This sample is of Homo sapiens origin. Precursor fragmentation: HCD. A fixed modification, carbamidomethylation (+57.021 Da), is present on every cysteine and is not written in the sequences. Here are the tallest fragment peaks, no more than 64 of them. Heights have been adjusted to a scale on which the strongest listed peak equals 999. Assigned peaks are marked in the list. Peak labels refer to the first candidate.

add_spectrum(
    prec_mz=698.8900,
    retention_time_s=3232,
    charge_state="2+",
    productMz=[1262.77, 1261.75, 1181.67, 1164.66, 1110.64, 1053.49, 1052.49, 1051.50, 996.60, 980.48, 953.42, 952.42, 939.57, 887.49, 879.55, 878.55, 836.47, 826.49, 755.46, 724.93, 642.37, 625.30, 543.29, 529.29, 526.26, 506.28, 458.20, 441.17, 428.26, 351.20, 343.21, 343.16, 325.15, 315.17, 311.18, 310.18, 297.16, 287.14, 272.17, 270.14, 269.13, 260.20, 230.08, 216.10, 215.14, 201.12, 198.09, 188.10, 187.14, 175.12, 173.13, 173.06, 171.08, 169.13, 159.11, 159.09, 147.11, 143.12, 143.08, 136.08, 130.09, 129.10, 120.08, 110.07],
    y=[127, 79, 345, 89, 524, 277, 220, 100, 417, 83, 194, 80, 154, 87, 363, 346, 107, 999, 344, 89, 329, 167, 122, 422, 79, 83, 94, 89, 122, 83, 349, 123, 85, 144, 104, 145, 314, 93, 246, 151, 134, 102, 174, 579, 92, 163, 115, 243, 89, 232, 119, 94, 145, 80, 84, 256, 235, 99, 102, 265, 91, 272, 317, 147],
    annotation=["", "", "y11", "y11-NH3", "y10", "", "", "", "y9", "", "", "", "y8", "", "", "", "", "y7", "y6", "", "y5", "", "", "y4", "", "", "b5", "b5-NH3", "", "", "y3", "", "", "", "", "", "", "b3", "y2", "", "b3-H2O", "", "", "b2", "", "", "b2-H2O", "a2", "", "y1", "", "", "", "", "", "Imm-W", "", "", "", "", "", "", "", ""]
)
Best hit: NTANGIALLWAPR 0.99
Theoretical neutral mass: 1395.7623 Da; Matched intensity: 48%; Protein: Pre-mRNA-processing-splicing factor 8 (PRPF8, Q6P2Q9); Protein positions: 397-409; Precursor neutral mass: 1395.765 Da